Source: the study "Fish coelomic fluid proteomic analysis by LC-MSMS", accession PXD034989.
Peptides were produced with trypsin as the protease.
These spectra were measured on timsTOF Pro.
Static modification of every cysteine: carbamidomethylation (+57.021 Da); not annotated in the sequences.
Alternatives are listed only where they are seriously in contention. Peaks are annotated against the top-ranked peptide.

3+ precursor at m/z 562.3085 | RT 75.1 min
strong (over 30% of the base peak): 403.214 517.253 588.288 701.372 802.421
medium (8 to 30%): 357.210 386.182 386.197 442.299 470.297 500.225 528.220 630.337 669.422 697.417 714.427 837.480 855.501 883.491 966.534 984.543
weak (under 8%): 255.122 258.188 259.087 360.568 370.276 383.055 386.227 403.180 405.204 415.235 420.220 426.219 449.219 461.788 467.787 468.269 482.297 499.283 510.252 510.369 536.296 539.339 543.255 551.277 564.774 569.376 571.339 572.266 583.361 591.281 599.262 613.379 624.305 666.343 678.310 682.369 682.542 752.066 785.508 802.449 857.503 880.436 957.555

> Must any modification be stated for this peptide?
Nope.

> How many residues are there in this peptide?
15 residues.

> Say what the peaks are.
{"403.21": "y3", "517.25": "y4", "588.29": "y5", "701.37": "y6", "802.42": "y7", "357.21": "b3", "470.30": "b4", "697.42": "b7", "883.49": "b8", "984.54": "b9", "386.18": "y3-17", "500.23": "y4-17", "543.26": "y10-17^2", "966.53": "b9-18", "442.30": "a4", "669.42": "a7", "855.50": "a8"}

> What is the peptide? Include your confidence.
KVELLGGWTLANPMR (firm)